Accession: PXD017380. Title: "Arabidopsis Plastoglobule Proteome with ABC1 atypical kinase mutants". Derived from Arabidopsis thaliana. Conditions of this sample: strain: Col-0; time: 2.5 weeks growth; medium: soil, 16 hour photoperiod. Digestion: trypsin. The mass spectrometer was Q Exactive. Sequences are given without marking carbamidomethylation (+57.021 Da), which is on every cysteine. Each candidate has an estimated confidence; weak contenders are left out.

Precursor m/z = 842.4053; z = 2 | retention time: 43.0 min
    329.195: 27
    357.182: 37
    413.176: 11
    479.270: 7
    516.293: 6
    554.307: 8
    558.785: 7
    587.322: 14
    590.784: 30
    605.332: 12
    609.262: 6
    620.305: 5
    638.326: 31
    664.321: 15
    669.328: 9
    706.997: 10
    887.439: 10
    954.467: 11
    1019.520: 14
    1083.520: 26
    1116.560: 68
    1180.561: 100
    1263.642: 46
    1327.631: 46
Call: DAGIFPEADVDLFM[Oxidation]K
Chance of being right: 90%
Modified residues: oxidation on M14 | Chemical formula: C76H114N16O25S | Theoretical neutral mass: 1682.7862 Da | Mass error: +5.9 ppm | Intensity explained: 75% | Cleavages seen: 6 of 14 | Precursor neutral mass: 1682.796 Da | Order taken from the database: D1-I4, A8-V10, L12-K15
Peak annotations: 1180.561: y10, 1116.560: y10-CH4SO, 1263.642: y11-CH4SO, 1327.631: y11, 357.182: b4, 590.784: y10²⁺, 1083.520: y9, 664.321: y11²⁺, 605.332: y5-CH4SO, 954.467: y8, 669.328: y5, 554.307: y4, 558.785: y10-CH4SO²⁺